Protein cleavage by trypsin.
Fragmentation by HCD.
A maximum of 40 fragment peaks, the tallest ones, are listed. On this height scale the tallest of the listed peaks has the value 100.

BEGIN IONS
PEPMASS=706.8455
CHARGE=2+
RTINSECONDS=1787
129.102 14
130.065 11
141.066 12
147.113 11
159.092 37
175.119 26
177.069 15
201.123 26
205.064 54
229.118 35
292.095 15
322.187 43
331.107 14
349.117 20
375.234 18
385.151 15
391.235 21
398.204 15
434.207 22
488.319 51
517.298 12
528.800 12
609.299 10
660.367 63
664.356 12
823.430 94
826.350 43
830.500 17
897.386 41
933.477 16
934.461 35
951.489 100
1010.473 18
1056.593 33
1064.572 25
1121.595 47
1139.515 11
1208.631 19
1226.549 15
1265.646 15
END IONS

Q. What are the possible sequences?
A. M[Oxidation]GSGIQYGDISLR
Confidence: very strong, 99%
Other possibilities: none

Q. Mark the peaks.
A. 951.49 -> y8+ | 823.43 -> y7+ | 660.37 -> y6+ | 205.06 -> b2+ | 488.32 -> y4+ | 1121.60 -> y10+ | 229.12 -> int DI | 934.46 -> y8-NH3+ | 175.12 -> y1+ | 201.12 -> int IS | 1064.57 -> y9+ | 349.12 -> b4+ | 1208.63 -> y11+ | 375.23 -> y3+ | 933.48 -> y8-H2O+ | 398.20 -> b5-CH4SO+ | 292.10 -> b3+ | 1265.65 -> y12+ | 177.07 -> a2+ | 331.11 -> b4-H2O+ | 141.07 -> b2-CH4SO+

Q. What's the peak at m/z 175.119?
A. Assignment for m/z 175.119: y1+, i.e. the last residue (R), charge 1+.

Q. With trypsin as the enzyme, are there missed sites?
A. None.

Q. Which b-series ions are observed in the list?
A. b2, b3 and b4.

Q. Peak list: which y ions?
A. y1, y3, y4, y6, y7, y8, y9, y10, y11 and y12.